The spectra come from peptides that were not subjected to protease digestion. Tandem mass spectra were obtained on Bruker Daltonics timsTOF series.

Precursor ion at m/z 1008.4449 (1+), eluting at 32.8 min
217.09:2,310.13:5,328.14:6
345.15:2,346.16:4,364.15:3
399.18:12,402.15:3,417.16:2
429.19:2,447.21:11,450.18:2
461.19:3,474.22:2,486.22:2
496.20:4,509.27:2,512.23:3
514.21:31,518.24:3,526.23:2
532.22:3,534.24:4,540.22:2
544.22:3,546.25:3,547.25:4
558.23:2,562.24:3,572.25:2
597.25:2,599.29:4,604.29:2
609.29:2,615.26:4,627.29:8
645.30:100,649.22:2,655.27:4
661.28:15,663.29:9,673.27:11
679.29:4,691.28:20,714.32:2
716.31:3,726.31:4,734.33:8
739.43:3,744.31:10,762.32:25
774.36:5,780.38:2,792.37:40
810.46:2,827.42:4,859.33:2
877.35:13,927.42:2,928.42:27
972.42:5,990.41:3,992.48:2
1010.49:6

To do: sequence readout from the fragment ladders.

For the precursor at m/z 1008.4449 in charge state 1+, the neutral mass is 1007.438 Da.

The y ladder begins at 19.018 (water plus a proton) and is read from the C-terminus:
y? 447.21: +428.19 = a gap (residues unknown)
y? 645.30: +198.09 = a gap consistent with P + T
y? 792.37: +147.07 = F
Whole peptide (MH+) minus the last y ion: 216.07 = a gap consistent with C + L/I, or D + T, or E + S

The b series is read from the N-terminus and starts from a proton (1.007):
b? 364.15: +363.14 = a gap (residues unknown)
b? 461.19: +97.04 = P
b? 562.24: +101.05 = T
b? 691.28: +129.04 = E
b? 762.32: +71.04 = A
b? 877.35: +115.03 = D
Interval from the last b ion to the full peptide (MH+ less H2O): 113.08 = L/I

Reading, N- to C-terminus: <gap 216.07>FPTEADL (unresolved stretches are given as masses). I and L are not distinguished.

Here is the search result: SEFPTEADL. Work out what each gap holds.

- SE: calculated 216.075, observed 216.07
Peptide mass: 1007.445 Da (calculated).

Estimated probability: 0.99
What each peak is: 310.13 -> internal-PTE-H2O | 328.14 -> internal-PTE | 364.15 -> b3+ | 399.18 -> internal-PTEA | 417.16 -> internal-TEAD | 429.19 -> y4-H2O+ | 447.21 -> y4+ | 461.19 -> b4+ | 514.21 -> internal-PTEAD | 544.22 -> b5-H2O+ | 562.24 -> b5+ | 627.29 -> y6-H2O+ | 645.30 -> y6+ | 663.29 -> a6+ | 673.27 -> b6-H2O+ | 691.28 -> b6+ | 734.33 -> a7+ | 744.31 -> b7-H2O+ | 762.32 -> b7+ | 774.36 -> y7-H2O+ | 792.37 -> y7+ | 859.33 -> b8-H2O+ | 877.35 -> b8+ | 990.41 -> precursor-H2O+